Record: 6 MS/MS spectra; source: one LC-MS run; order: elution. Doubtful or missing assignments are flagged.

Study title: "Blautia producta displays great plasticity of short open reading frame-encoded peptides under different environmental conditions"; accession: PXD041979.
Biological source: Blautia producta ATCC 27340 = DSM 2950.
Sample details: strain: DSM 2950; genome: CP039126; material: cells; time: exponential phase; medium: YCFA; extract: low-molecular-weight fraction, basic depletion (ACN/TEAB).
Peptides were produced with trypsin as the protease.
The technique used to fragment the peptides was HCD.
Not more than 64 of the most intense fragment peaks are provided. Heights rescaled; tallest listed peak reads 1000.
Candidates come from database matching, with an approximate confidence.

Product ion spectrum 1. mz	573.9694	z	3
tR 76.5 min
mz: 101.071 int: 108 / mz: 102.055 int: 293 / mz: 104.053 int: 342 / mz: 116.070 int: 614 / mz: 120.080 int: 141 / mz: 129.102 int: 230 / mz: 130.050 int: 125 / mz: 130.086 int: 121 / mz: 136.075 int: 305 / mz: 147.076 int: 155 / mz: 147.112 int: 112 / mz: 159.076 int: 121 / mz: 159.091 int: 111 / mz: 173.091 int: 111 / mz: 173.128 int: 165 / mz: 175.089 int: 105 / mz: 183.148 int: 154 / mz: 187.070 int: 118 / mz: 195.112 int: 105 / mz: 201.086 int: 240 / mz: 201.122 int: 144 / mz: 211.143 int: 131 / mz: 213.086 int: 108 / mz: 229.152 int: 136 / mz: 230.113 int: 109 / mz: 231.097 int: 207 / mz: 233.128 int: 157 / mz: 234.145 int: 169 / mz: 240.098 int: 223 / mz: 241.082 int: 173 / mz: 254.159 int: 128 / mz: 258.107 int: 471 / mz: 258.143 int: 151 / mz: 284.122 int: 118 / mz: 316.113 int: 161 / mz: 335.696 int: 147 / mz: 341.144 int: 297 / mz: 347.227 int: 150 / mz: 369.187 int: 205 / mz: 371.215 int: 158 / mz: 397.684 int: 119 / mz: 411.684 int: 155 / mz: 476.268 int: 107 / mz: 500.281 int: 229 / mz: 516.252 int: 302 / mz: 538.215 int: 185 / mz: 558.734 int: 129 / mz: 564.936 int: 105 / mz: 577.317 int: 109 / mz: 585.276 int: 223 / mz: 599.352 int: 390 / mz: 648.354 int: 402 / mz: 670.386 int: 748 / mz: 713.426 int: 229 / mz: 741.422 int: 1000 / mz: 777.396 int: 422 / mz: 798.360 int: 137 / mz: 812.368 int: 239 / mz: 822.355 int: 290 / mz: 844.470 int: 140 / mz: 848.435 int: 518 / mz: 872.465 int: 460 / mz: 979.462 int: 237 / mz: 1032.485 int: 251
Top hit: RTELVAAMAEATELSK (very high, 99%)
Mods: none | Elemental formula: C72H126N20O26S | Theoretical neutral mass: 1718.8873 Da | Error: -0.5 ppm | Bond coverage: 12 of 15 | Stretches of unproven order: R1-L4
Ion assignments:
mz: 101.071 int: 108 assignment: ? / mz: 102.055 int: 293 assignment: immonium E / mz: 104.053 int: 342 assignment: immonium M / mz: 116.070 int: 614 assignment: ? / mz: 120.080 int: 141 assignment: ? / mz: 129.102 int: 230 assignment: y1-H2O / mz: 130.050 int: 125 assignment: ? / mz: 130.086 int: 121 assignment: y1-NH3 / mz: 136.075 int: 305 assignment: ? / mz: 147.076 int: 155 assignment: ? / mz: 147.112 int: 112 assignment: y1 / mz: 159.076 int: 121 assignment: ? / mz: 159.091 int: 111 assignment: ? / mz: 173.091 int: 111 assignment: internal-AT / mz: 173.128 int: 165 assignment: internal-LS-CO / mz: 175.089 int: 105 assignment: ? / mz: 183.148 int: 154 assignment: ? / mz: 187.070 int: 118 assignment: ? / mz: 195.112 int: 105 assignment: ? / mz: 201.086 int: 240 assignment: internal-AE / mz: 201.122 int: 144 assignment: internal-LS / mz: 211.143 int: 131 assignment: ? / mz: 213.086 int: 108 assignment: internal-TE-H2O / mz: 229.152 int: 136 assignment: ? / mz: 230.113 int: 109 assignment: ? / mz: 231.097 int: 207 assignment: internal-TE / mz: 233.128 int: 157 assignment: ? / mz: 234.145 int: 169 assignment: y2 / mz: 240.098 int: 223 assignment: ? / mz: 241.082 int: 173 assignment: ? / mz: 254.159 int: 128 assignment: ? / mz: 258.107 int: 471 assignment: ? / mz: 258.143 int: 151 assignment: ? / mz: 284.122 int: 118 assignment: ? / mz: 316.113 int: 161 assignment: ? / mz: 335.696 int: 147 assignment: b6++ / mz: 341.144 int: 297 assignment: ? / mz: 347.227 int: 150 assignment: y3 / mz: 369.187 int: 205 assignment: b3-H2O / mz: 371.215 int: 158 assignment: b7++ / mz: 397.684 int: 119 assignment: ? / mz: 411.684 int: 155 assignment: ? / mz: 476.268 int: 107 assignment: y4 / mz: 500.281 int: 229 assignment: b4 / mz: 516.252 int: 302 assignment: ? / mz: 538.215 int: 185 assignment: ? / mz: 558.734 int: 129 assignment: ? / mz: 564.936 int: 105 assignment: ? / mz: 577.317 int: 109 assignment: y5 / mz: 585.276 int: 223 assignment: ? / mz: 599.352 int: 390 assignment: b5 / mz: 648.354 int: 402 assignment: y6 / mz: 670.386 int: 748 assignment: b6 / mz: 713.426 int: 229 assignment: a7 / mz: 741.422 int: 1000 assignment: b7 / mz: 777.396 int: 422 assignment: y7 / mz: 798.360 int: 137 assignment: ? / mz: 812.368 int: 239 assignment: ? / mz: 822.355 int: 290 assignment: ? / mz: 844.470 int: 140 assignment: a8 / mz: 848.435 int: 518 assignment: y8 / mz: 872.465 int: 460 assignment: b8 / mz: 979.462 int: 237 assignment: ? / mz: 1032.485 int: 251 assignment: ?

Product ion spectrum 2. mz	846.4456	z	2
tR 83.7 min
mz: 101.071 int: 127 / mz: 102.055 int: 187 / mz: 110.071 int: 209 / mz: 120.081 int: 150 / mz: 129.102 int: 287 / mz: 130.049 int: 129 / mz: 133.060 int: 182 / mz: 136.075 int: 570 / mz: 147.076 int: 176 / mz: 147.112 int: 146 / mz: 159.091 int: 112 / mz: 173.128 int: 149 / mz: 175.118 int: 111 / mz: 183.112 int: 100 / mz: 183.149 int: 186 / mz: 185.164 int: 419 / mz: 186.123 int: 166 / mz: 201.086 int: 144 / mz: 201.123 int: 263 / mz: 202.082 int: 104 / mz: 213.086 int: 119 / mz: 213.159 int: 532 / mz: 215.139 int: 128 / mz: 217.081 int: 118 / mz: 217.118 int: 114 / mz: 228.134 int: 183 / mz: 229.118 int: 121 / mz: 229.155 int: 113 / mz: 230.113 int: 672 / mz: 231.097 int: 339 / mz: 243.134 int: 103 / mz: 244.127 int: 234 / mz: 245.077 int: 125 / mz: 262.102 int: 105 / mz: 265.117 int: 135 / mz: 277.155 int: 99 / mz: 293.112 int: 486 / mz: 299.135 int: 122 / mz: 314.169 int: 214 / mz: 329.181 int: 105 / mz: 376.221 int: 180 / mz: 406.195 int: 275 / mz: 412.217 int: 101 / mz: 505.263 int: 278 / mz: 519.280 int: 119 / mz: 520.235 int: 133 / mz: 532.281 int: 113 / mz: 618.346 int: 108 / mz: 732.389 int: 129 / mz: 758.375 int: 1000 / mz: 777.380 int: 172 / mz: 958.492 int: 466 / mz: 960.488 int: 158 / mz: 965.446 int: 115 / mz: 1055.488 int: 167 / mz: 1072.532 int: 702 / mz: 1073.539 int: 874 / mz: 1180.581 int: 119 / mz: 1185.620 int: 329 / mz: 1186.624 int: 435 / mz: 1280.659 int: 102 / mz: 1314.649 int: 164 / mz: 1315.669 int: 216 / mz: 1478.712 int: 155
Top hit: VLYELNISPESAAGAR via the M+2 peak (very high, 99%)
Mods: none | Elemental formula: C74H120N20O25 | Theoretical neutral mass: 1688.8733 Da | Bond coverage: 8 of 15 | Stretches of unproven order: V1-L2, I7-S8, P9-E10, S11-A15
Ion assignments:
mz: 101.071 int: 127 assignment: ? / mz: 102.055 int: 187 assignment: immonium E / mz: 110.071 int: 209 assignment: ? / mz: 120.081 int: 150 assignment: ? / mz: 129.102 int: 287 assignment: ? / mz: 130.049 int: 129 assignment: ? / mz: 133.060 int: 182 assignment: ? / mz: 136.075 int: 570 assignment: immonium Y / mz: 147.076 int: 176 assignment: ? / mz: 147.112 int: 146 assignment: ? / mz: 159.091 int: 112 assignment: ? / mz: 173.128 int: 149 assignment: ? / mz: 175.118 int: 111 assignment: y1 / mz: 183.112 int: 100 assignment: ? / mz: 183.149 int: 186 assignment: ? / mz: 185.164 int: 419 assignment: a2 / mz: 186.123 int: 166 assignment: ? / mz: 201.086 int: 144 assignment: ? / mz: 201.123 int: 263 assignment: ? / mz: 202.082 int: 104 assignment: ? / mz: 213.086 int: 119 assignment: ? / mz: 213.159 int: 532 assignment: b2 / mz: 215.139 int: 128 assignment: ? / mz: 217.081 int: 118 assignment: ? / mz: 217.118 int: 114 assignment: ? / mz: 228.134 int: 183 assignment: ? / mz: 229.118 int: 121 assignment: ? / mz: 229.155 int: 113 assignment: ? / mz: 230.113 int: 672 assignment: internal-SAA / mz: 231.097 int: 339 assignment: ? / mz: 243.134 int: 103 assignment: ? / mz: 244.127 int: 234 assignment: ? / mz: 245.077 int: 125 assignment: ? / mz: 262.102 int: 105 assignment: ? / mz: 265.117 int: 135 assignment: ? / mz: 277.155 int: 99 assignment: ? / mz: 293.112 int: 486 assignment: ? / mz: 299.135 int: 122 assignment: ? / mz: 314.169 int: 214 assignment: ? / mz: 329.181 int: 105 assignment: ? / mz: 376.221 int: 180 assignment: b3 / mz: 406.195 int: 275 assignment: internal-LYE / mz: 412.217 int: 101 assignment: internal-NISP / mz: 505.263 int: 278 assignment: b4 / mz: 519.280 int: 119 assignment: internal-LYEL / mz: 520.235 int: 133 assignment: internal-YELN / mz: 532.281 int: 113 assignment: y6 / mz: 618.346 int: 108 assignment: b5 / mz: 732.389 int: 129 assignment: b6 / mz: 758.375 int: 1000 assignment: y8 / mz: 777.380 int: 172 assignment: ? / mz: 958.492 int: 466 assignment: y10 / mz: 960.488 int: 158 assignment: ? / mz: 965.446 int: 115 assignment: ? / mz: 1055.488 int: 167 assignment: ? / mz: 1072.532 int: 702 assignment: y11 / mz: 1073.539 int: 874 assignment: y11 iso1 / mz: 1180.581 int: 119 assignment: ? / mz: 1185.620 int: 329 assignment: y12 / mz: 1186.624 int: 435 assignment: y12 iso1 / mz: 1280.659 int: 102 assignment: ? / mz: 1314.649 int: 164 assignment: y13 / mz: 1315.669 int: 216 assignment: ? / mz: 1478.712 int: 155 assignment: ?

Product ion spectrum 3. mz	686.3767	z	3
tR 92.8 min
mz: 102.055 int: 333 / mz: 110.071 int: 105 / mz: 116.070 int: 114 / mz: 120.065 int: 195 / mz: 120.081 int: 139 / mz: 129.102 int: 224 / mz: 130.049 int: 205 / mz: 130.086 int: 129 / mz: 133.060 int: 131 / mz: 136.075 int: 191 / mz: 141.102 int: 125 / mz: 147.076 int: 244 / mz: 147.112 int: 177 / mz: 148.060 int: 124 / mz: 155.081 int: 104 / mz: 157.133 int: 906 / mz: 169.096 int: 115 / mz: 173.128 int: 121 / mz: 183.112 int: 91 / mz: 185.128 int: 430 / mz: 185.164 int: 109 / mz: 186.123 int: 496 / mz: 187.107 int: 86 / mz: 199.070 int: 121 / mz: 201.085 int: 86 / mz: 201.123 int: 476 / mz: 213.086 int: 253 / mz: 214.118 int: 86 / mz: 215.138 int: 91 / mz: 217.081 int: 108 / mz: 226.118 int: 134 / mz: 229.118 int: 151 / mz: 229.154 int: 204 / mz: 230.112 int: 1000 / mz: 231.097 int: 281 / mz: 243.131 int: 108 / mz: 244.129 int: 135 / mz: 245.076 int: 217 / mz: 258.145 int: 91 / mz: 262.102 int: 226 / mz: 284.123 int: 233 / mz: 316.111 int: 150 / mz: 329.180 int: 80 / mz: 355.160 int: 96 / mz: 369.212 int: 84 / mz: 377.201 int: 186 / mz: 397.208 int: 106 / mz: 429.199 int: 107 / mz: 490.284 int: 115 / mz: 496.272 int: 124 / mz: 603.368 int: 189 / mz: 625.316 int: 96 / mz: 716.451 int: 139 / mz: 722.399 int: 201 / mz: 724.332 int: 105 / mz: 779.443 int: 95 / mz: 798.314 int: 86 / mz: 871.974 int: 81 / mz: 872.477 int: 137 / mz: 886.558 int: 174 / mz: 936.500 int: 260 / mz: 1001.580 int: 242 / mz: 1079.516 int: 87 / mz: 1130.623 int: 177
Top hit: ALEDAIANKEN[Deamidated]GIILLTEK via the M+1 peak (high, 90%)
Mods: deamidation on N11 | Elemental formula: C90H154N22O32 | Theoretical neutral mass: 2055.1100 Da | Bond coverage: 12 of 18 | Stretches of unproven order: A1-L2, A5-I6, A7-K9, G12-I13, T17-E18
Ion assignments:
mz: 102.055 int: 333 assignment: immonium E / mz: 110.071 int: 105 assignment: ? / mz: 116.070 int: 114 assignment: ? / mz: 120.065 int: 195 assignment: ? / mz: 120.081 int: 139 assignment: ? / mz: 129.102 int: 224 assignment: y1-H2O / mz: 130.049 int: 205 assignment: ? / mz: 130.086 int: 129 assignment: y1-NH3 / mz: 133.060 int: 131 assignment: ? / mz: 136.075 int: 191 assignment: ? / mz: 141.102 int: 125 assignment: ? / mz: 147.076 int: 244 assignment: ? / mz: 147.112 int: 177 assignment: y1 / mz: 148.060 int: 124 assignment: ? / mz: 155.081 int: 104 assignment: ? / mz: 157.133 int: 906 assignment: a2 / mz: 169.096 int: 115 assignment: ? / mz: 173.128 int: 121 assignment: ? / mz: 183.112 int: 91 assignment: ? / mz: 185.128 int: 430 assignment: b2 / mz: 185.164 int: 109 assignment: ? / mz: 186.123 int: 496 assignment: ? / mz: 187.107 int: 86 assignment: ? / mz: 199.070 int: 121 assignment: ? / mz: 201.085 int: 86 assignment: ? / mz: 201.123 int: 476 assignment: ? / mz: 213.086 int: 253 assignment: ? / mz: 214.118 int: 86 assignment: ? / mz: 215.138 int: 91 assignment: ? / mz: 217.081 int: 108 assignment: ? / mz: 226.118 int: 134 assignment: ? / mz: 229.118 int: 151 assignment: ? / mz: 229.154 int: 204 assignment: ? / mz: 230.112 int: 1000 assignment: ? / mz: 231.097 int: 281 assignment: ? / mz: 243.131 int: 108 assignment: ? / mz: 244.129 int: 135 assignment: ? / mz: 245.076 int: 217 assignment: ? / mz: 258.145 int: 91 assignment: y2-H2O / mz: 262.102 int: 226 assignment: ? / mz: 284.123 int: 233 assignment: ? / mz: 316.111 int: 150 assignment: internal-EDA / mz: 329.180 int: 80 assignment: ? / mz: 355.160 int: 96 assignment: ? / mz: 369.212 int: 84 assignment: ? / mz: 377.201 int: 186 assignment: y3 / mz: 397.208 int: 106 assignment: ? / mz: 429.199 int: 107 assignment: b4 / mz: 490.284 int: 115 assignment: y4 / mz: 496.272 int: 124 assignment: ? / mz: 603.368 int: 189 assignment: y5 / mz: 625.316 int: 96 assignment: ? / mz: 716.451 int: 139 assignment: y6 / mz: 722.399 int: 201 assignment: y13++ / mz: 724.332 int: 105 assignment: ? / mz: 779.443 int: 95 assignment: ? / mz: 798.314 int: 86 assignment: ? / mz: 871.974 int: 81 assignment: y16++ / mz: 872.477 int: 137 assignment: y16++ iso1 / mz: 886.558 int: 174 assignment: y8 / mz: 936.500 int: 260 assignment: y17++ / mz: 1001.580 int: 242 assignment: y9 / mz: 1079.516 int: 87 assignment: ? / mz: 1130.623 int: 177 assignment: y10

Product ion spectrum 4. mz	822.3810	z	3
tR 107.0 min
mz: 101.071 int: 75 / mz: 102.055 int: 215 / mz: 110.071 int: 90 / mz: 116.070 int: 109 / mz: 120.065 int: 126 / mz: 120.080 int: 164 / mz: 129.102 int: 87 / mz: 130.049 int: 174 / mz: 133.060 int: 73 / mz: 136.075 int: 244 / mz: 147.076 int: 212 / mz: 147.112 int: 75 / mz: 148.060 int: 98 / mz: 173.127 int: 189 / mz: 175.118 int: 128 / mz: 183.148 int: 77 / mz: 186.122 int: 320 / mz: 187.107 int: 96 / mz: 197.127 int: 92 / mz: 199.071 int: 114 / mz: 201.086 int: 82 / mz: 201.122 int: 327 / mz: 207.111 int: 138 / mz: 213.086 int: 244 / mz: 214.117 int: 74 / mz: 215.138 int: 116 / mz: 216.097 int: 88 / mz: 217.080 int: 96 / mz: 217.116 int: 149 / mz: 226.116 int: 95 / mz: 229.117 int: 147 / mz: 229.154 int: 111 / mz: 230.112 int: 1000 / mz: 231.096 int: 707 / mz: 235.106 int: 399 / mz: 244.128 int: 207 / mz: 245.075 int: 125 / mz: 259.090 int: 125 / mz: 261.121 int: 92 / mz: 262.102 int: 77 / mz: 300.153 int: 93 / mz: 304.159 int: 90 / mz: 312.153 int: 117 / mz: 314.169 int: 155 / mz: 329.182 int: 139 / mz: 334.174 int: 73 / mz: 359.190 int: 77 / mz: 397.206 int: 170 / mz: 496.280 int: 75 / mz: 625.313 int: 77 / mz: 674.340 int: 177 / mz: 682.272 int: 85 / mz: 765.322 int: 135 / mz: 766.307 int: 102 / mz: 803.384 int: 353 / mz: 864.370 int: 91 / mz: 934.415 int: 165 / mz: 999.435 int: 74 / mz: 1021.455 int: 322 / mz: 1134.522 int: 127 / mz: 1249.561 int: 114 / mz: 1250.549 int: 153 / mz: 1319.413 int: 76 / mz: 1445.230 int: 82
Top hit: YAVPYYEETVDLSMEEQLER via the M+1 peak (high, 90%)
Mods: none | Elemental formula: C109H162N24O39S | Theoretical neutral mass: 2463.1152 Da | Bond coverage: 9 of 19 | Stretches of unproven order: Y1-A2, P4-V10, D11-L12, E16-L18
Ion assignments:
mz: 101.071 int: 75 assignment: immonium Q / mz: 102.055 int: 215 assignment: immonium E / mz: 110.071 int: 90 assignment: ? / mz: 116.070 int: 109 assignment: ? / mz: 120.065 int: 126 assignment: ? / mz: 120.080 int: 164 assignment: ? / mz: 129.102 int: 87 assignment: ? / mz: 130.049 int: 174 assignment: ? / mz: 133.060 int: 73 assignment: ? / mz: 136.075 int: 244 assignment: immonium Y / mz: 147.076 int: 212 assignment: ? / mz: 147.112 int: 75 assignment: ? / mz: 148.060 int: 98 assignment: ? / mz: 173.127 int: 189 assignment: ? / mz: 175.118 int: 128 assignment: y1 / mz: 183.148 int: 77 assignment: ? / mz: 186.122 int: 320 assignment: ? / mz: 187.107 int: 96 assignment: ? / mz: 197.127 int: 92 assignment: ? / mz: 199.071 int: 114 assignment: ? / mz: 201.086 int: 82 assignment: ? / mz: 201.122 int: 327 assignment: ? / mz: 207.111 int: 138 assignment: a2 / mz: 213.086 int: 244 assignment: ? / mz: 214.117 int: 74 assignment: ? / mz: 215.138 int: 116 assignment: ? / mz: 216.097 int: 88 assignment: ? / mz: 217.080 int: 96 assignment: ? / mz: 217.116 int: 149 assignment: ? / mz: 226.116 int: 95 assignment: ? / mz: 229.117 int: 147 assignment: ? / mz: 229.154 int: 111 assignment: ? / mz: 230.112 int: 1000 assignment: ? / mz: 231.096 int: 707 assignment: ? / mz: 235.106 int: 399 assignment: b2 / mz: 244.128 int: 207 assignment: ? / mz: 245.075 int: 125 assignment: ? / mz: 259.090 int: 125 assignment: ? / mz: 261.121 int: 92 assignment: ? / mz: 262.102 int: 77 assignment: ? / mz: 300.153 int: 93 assignment: ? / mz: 304.159 int: 90 assignment: y2 / mz: 312.153 int: 117 assignment: ? / mz: 314.169 int: 155 assignment: ? / mz: 329.182 int: 139 assignment: ? / mz: 334.174 int: 73 assignment: b3 / mz: 359.190 int: 77 assignment: ? / mz: 397.206 int: 170 assignment: ? / mz: 496.280 int: 75 assignment: ? / mz: 625.313 int: 77 assignment: ? / mz: 674.340 int: 177 assignment: y5 / mz: 682.272 int: 85 assignment: ? / mz: 765.322 int: 135 assignment: ? / mz: 766.307 int: 102 assignment: ? / mz: 803.384 int: 353 assignment: y6 / mz: 864.370 int: 91 assignment: ? / mz: 934.415 int: 165 assignment: y7 / mz: 999.435 int: 74 assignment: ? / mz: 1021.455 int: 322 assignment: y8 / mz: 1134.522 int: 127 assignment: ? / mz: 1249.561 int: 114 assignment: y10 / mz: 1250.549 int: 153 assignment: ? / mz: 1319.413 int: 76 assignment: ? / mz: 1445.230 int: 82 assignment: ?

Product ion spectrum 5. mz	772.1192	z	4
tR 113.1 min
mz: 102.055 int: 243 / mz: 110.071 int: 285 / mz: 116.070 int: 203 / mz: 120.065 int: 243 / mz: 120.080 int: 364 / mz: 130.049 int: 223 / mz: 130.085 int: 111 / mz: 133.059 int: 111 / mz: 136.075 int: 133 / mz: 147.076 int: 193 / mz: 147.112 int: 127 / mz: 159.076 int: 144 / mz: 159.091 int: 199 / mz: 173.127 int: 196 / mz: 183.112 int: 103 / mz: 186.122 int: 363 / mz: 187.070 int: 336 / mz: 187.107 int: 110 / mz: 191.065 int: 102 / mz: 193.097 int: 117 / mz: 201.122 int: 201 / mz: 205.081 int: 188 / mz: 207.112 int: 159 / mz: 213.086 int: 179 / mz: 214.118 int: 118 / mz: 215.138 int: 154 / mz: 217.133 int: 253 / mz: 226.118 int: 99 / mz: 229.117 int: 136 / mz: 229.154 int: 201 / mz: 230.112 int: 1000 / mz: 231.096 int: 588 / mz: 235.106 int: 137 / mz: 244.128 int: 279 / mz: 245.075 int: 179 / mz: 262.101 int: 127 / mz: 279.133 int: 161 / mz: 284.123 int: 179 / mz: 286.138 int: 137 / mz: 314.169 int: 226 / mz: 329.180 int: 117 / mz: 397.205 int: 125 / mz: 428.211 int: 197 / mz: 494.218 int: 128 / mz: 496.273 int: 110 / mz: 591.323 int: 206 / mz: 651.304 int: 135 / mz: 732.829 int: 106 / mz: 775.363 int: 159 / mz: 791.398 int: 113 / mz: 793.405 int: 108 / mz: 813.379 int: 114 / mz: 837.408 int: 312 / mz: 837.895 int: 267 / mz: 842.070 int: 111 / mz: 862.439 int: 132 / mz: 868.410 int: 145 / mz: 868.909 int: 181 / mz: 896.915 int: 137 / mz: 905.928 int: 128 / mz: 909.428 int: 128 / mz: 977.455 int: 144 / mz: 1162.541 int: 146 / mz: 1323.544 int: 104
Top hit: ADEPFSIGDLDIHPFDISHDAAEPVGYR via the M+2 peak (high, 90%)
Mods: none | Elemental formula: C138H199N35O46 | Theoretical neutral mass: 3082.4308 Da | Bond coverage: 9 of 27 | Stretches of unproven order: A1-D2, E3-F5, S6-I7, G8-I12, P14-H19, A22-E23, P24-R28
Ion assignments:
mz: 102.055 int: 243 assignment: immonium E / mz: 110.071 int: 285 assignment: immonium H / mz: 116.070 int: 203 assignment: ? / mz: 120.065 int: 243 assignment: ? / mz: 120.080 int: 364 assignment: immonium F / mz: 130.049 int: 223 assignment: ? / mz: 130.085 int: 111 assignment: ? / mz: 133.059 int: 111 assignment: ? / mz: 136.075 int: 133 assignment: immonium Y / mz: 147.076 int: 193 assignment: ? / mz: 147.112 int: 127 assignment: ? / mz: 159.076 int: 144 assignment: a2 / mz: 159.091 int: 199 assignment: ? / mz: 173.127 int: 196 assignment: ? / mz: 183.112 int: 103 assignment: ? / mz: 186.122 int: 363 assignment: ? / mz: 187.070 int: 336 assignment: b2 / mz: 187.107 int: 110 assignment: ? / mz: 191.065 int: 102 assignment: ? / mz: 193.097 int: 117 assignment: ? / mz: 201.122 int: 201 assignment: ? / mz: 205.081 int: 188 assignment: ? / mz: 207.112 int: 159 assignment: ? / mz: 213.086 int: 179 assignment: ? / mz: 214.118 int: 118 assignment: ? / mz: 215.138 int: 154 assignment: ? / mz: 217.133 int: 253 assignment: ? / mz: 226.118 int: 99 assignment: ? / mz: 229.117 int: 136 assignment: ? / mz: 229.154 int: 201 assignment: ? / mz: 230.112 int: 1000 assignment: ? / mz: 231.096 int: 588 assignment: ? / mz: 235.106 int: 137 assignment: ? / mz: 244.128 int: 279 assignment: ? / mz: 245.075 int: 179 assignment: ? / mz: 262.101 int: 127 assignment: ? / mz: 279.133 int: 161 assignment: ? / mz: 284.123 int: 179 assignment: ? / mz: 286.138 int: 137 assignment: internal-IGD / mz: 314.169 int: 226 assignment: ? / mz: 329.180 int: 117 assignment: ? / mz: 397.205 int: 125 assignment: internal-AEPV / mz: 428.211 int: 197 assignment: ? / mz: 494.218 int: 128 assignment: ? / mz: 496.273 int: 110 assignment: ? / mz: 591.323 int: 206 assignment: y5 / mz: 651.304 int: 135 assignment: ? / mz: 732.829 int: 106 assignment: ? / mz: 775.363 int: 159 assignment: y21+++ / mz: 791.398 int: 113 assignment: y7 / mz: 793.405 int: 108 assignment: ? / mz: 813.379 int: 114 assignment: ? / mz: 837.408 int: 312 assignment: y15++ / mz: 837.895 int: 267 assignment: ? / mz: 842.070 int: 111 assignment: y23+++ / mz: 862.439 int: 132 assignment: y8 / mz: 868.410 int: 145 assignment: ? / mz: 868.909 int: 181 assignment: ? / mz: 896.915 int: 137 assignment: y16-H2O++ / mz: 905.928 int: 128 assignment: y16++ / mz: 909.428 int: 128 assignment: ? / mz: 977.455 int: 144 assignment: y9 / mz: 1162.541 int: 146 assignment: y21++ / mz: 1323.544 int: 104 assignment: ?

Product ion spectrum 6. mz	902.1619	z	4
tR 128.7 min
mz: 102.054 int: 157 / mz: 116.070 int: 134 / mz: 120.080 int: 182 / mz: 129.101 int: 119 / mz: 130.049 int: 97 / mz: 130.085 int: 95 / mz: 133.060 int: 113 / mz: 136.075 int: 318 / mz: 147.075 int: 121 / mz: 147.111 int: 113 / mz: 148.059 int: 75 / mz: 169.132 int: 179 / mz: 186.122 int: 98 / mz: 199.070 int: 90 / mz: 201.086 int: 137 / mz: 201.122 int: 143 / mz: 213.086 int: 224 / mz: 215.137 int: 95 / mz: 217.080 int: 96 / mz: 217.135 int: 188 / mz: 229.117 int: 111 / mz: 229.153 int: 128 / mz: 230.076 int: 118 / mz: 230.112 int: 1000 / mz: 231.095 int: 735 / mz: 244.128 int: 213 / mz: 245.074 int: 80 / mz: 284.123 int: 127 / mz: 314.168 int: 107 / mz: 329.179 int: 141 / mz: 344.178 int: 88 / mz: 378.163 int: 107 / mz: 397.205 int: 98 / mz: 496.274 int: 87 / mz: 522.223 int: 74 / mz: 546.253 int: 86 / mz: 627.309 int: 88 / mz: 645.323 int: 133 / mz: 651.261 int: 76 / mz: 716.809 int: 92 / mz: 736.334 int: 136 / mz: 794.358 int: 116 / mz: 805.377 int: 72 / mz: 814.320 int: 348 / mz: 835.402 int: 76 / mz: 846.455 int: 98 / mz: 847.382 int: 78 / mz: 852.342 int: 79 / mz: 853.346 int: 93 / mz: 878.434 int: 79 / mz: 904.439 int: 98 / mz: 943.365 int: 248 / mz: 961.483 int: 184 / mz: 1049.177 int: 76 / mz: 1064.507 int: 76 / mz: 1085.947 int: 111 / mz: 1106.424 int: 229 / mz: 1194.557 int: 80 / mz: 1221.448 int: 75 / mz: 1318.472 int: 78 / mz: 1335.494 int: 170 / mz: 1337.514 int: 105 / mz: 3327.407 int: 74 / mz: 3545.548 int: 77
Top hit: LMETAVAFTEDLIAANHDNLVNDYEYEDEMK via the M+2 peak (low, 55%); else LMETAVAFTEDLIAANHDN[Deamidated]LVNDYEYEDEMK via the M+1 peak (very low, 15%); else LMETAVAFTEDLIAAN[Deamidated]HDNLVNDYEYEDEMK via the M+1 peak (very low, 15%)
Deamidation and a 13C precursor both add about 1 Da.
Ion assignments (top candidate):
mz: 102.054 int: 157 assignment: immonium E / mz: 116.070 int: 134 assignment: ? / mz: 120.080 int: 182 assignment: immonium F / mz: 129.101 int: 119 assignment: y1-H2O / mz: 130.049 int: 97 assignment: ? / mz: 130.085 int: 95 assignment: y1-NH3 / mz: 133.060 int: 113 assignment: ? / mz: 136.075 int: 318 assignment: immonium Y / mz: 147.075 int: 121 assignment: ? / mz: 147.111 int: 113 assignment: y1 / mz: 148.059 int: 75 assignment: ? / mz: 169.132 int: 179 assignment: ? / mz: 186.122 int: 98 assignment: ? / mz: 199.070 int: 90 assignment: ? / mz: 201.086 int: 137 assignment: ? / mz: 201.122 int: 143 assignment: ? / mz: 213.086 int: 224 assignment: ? / mz: 215.137 int: 95 assignment: ? / mz: 217.080 int: 96 assignment: ? / mz: 217.135 int: 188 assignment: a2 / mz: 229.117 int: 111 assignment: ? / mz: 229.153 int: 128 assignment: ? / mz: 230.076 int: 118 assignment: ? / mz: 230.112 int: 1000 assignment: ? / mz: 231.095 int: 735 assignment: ? / mz: 244.128 int: 213 assignment: ? / mz: 245.074 int: 80 assignment: ? / mz: 284.123 int: 127 assignment: ? / mz: 314.168 int: 107 assignment: ? / mz: 329.179 int: 141 assignment: ? / mz: 344.178 int: 88 assignment: ? / mz: 378.163 int: 107 assignment: internal-FTE / mz: 397.205 int: 98 assignment: ? / mz: 496.274 int: 87 assignment: ? / mz: 522.223 int: 74 assignment: y4 / mz: 546.253 int: 86 assignment: b5 / mz: 627.309 int: 88 assignment: b6-H2O / mz: 645.323 int: 133 assignment: b6 / mz: 651.261 int: 76 assignment: y5 / mz: 716.809 int: 92 assignment: ? / mz: 736.334 int: 136 assignment: ? / mz: 794.358 int: 116 assignment: ? / mz: 805.377 int: 72 assignment: ? / mz: 814.320 int: 348 assignment: y6 / mz: 835.402 int: 76 assignment: ? / mz: 846.455 int: 98 assignment: ? / mz: 847.382 int: 78 assignment: ? / mz: 852.342 int: 79 assignment: ? / mz: 853.346 int: 93 assignment: ? / mz: 878.434 int: 79 assignment: ? / mz: 904.439 int: 98 assignment: ? / mz: 943.365 int: 248 assignment: y7 / mz: 961.483 int: 184 assignment: ? / mz: 1049.177 int: 76 assignment: ? / mz: 1064.507 int: 76 assignment: ? / mz: 1085.947 int: 111 assignment: ? / mz: 1106.424 int: 229 assignment: y8 / mz: 1194.557 int: 80 assignment: ? / mz: 1221.448 int: 75 assignment: y9 / mz: 1318.472 int: 78 assignment: y10-NH3 / mz: 1335.494 int: 170 assignment: y10 / mz: 1337.514 int: 105 assignment: ? / mz: 3327.407 int: 74 assignment: ? / mz: 3545.548 int: 77 assignment: ?